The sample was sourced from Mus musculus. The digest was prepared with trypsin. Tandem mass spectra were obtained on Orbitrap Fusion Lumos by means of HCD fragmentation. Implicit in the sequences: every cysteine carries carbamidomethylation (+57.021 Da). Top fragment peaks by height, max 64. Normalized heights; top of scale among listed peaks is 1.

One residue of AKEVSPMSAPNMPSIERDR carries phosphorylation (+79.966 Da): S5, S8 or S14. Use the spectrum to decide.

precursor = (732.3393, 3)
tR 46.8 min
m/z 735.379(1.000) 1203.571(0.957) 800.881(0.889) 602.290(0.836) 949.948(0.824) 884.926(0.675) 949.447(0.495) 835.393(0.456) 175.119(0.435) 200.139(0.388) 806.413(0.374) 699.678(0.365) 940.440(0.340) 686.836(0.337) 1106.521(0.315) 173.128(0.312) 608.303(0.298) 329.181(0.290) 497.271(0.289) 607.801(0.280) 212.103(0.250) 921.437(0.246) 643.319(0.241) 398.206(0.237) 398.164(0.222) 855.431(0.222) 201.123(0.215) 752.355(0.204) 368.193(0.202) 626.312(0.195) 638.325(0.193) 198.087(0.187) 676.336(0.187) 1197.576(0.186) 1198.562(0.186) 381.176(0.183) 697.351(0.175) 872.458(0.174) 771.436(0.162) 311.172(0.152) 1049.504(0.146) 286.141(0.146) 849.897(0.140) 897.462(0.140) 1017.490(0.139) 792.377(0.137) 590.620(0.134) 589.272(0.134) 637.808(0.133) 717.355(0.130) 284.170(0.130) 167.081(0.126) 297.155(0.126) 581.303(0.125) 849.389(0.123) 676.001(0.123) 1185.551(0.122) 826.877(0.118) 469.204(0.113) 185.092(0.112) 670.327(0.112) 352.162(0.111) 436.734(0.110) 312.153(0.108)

Position of the modification: S5. Written out: AKEVS(ph)PMSAPNMPSIERDR. The assignment to S5 agrees with y12(2+) at 686.836, y13(2+) at 752.355 and y14(2+) at 800.881, while the assignment to S8 does not. The modification must be on S5, not on S14, to fit y10(2+) at 607.801, y12(2+) at 686.836 and y14(2+) at 800.881.

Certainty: 99%
Annotation: 800.881 is y14(2+), 949.948 is y17-98(2+) 13C, 884.926 is y16-98(2+), 949.447 is y17-98(2+), 835.393 is y15-98(2+), 175.119 is y1, 200.139 is b2, 699.678 is prec-98(3+), 686.836 is y12(2+), 608.303 is y10(2+) 13C, 329.181 is b3, 497.271 is b5-98, 607.801 is y10(2+), 643.319 is y11(2+), 855.431 is y7-17, 752.355 is y13(2+), 1197.576 is y10-17, 872.458 is y7, 311.172 is b3-18, 436.734 is y7(2+), 312.153 is b3-17